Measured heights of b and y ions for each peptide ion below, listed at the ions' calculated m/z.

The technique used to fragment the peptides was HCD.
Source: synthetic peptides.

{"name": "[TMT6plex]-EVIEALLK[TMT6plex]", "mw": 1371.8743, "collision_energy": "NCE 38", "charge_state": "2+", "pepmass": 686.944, "peaks": [[359.213, 70, "b1"], [376.276, 100, "y1"], [458.281, 65, "b2"], [489.360, 39, "y2"], [571.365, 39, "b3"], [602.444, 22, "y3"], [673.481, 35, "y4"], [700.408, 41, "b4"], [771.445, 50, "b5"], [802.524, 34, "y5"], [884.529, 40, "b6"], [915.608, 26, "y6"], [997.613, 20, "b7"], [1014.676, 20, "y7"]]}

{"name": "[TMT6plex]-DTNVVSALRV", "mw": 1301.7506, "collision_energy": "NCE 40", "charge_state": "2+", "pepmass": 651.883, "peaks": [[118.086, 1, "y1"], [274.187, 9, "y2"], [345.197, 53, "b1"], [387.271, 5, "y3"], [446.245, 13, "b2"], [458.309, 6, "y4"], [545.341, 19, "y5"], [560.288, 74, "b3"], [593.343, 27, "b9++"], [644.409, 19, "y6"], [659.356, 100, "b4"], [743.477, 8, "y7"], [758.425, 40, "b5"], [845.457, 31, "b6"], [857.520, 9, "y8"], [916.494, 25, "b7"], [958.568, 42, "y9"], [1029.578, 10, "b8"]]}

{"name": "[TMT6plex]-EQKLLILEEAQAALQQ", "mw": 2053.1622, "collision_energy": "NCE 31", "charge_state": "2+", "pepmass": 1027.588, "peaks": [[147.076, 17, "y1"], [275.135, 47, "y2"], [388.219, 26, "y3"], [459.256, 13, "y4"], [530.293, 10, "y5"], [598.876, 26, "b8++"], [615.366, 17, "b3"], [658.352, 6, "y6"], [663.398, 45, "b9++"], [698.916, 47, "b10++"], [728.450, 28, "b4"], [762.945, 34, "b11++"], [784.456, 5, "y14++"], [798.464, 100, "b12++"], [833.982, 16, "b13++"], [841.534, 52, "b5"], [954.619, 82, "b6"], [1067.703, 53, "b7"], [1196.745, 40, "b8"], [1325.788, 39, "b9"], [1396.825, 38, "b10"], [1524.883, 24, "b11"], [1595.921, 26, "b12"], [1666.958, 29, "b13"], [1780.042, 12, "b14"]]}

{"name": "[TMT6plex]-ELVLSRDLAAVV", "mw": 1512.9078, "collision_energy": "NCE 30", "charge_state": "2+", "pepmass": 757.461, "peaks": [[118.086, 1, "y1"], [217.155, 11, "y2"], [288.192, 1, "y3"], [359.213, 27, "b1"], [464.295, 5, "b6++"], [472.297, 16, "b2"], [521.816, 37, "y10++"], [571.365, 15, "b3"], [578.358, 8, "y11++"], [613.869, 22, "b9++"], [649.388, 69, "b10++"], [684.449, 10, "b4"], [698.922, 100, "b11++"], [743.441, 2, "y7"], [771.481, 3, "b5"], [830.473, 5, "y8"], [943.557, 7, "y9"], [1042.625, 7, "y10"], [1155.693, 9, "b8"], [1226.731, 2, "b9"], [1297.768, 5, "b10"]]}